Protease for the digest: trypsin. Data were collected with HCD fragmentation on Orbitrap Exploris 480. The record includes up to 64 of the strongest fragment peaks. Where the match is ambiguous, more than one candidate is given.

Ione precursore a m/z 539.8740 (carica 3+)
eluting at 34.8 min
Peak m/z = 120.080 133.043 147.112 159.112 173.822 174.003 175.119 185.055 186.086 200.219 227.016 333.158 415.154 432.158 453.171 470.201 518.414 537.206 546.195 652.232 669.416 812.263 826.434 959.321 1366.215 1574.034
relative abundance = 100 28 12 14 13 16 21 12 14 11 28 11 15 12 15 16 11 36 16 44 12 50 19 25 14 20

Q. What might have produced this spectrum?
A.
1) NADNMLFC[+57.0215]DSC[+57.0215]DR - near certain, 99%

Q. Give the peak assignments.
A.
- 175.119: y1
- 537.206: y4
- 652.232: y5
- 812.263: y6
- 959.321: y7
- 186.086: b2
- 415.154: b4
- 546.195: b5
- 432.158: y3-H2O
- 120.080: F immonium
- 133.043: C(cam) immonium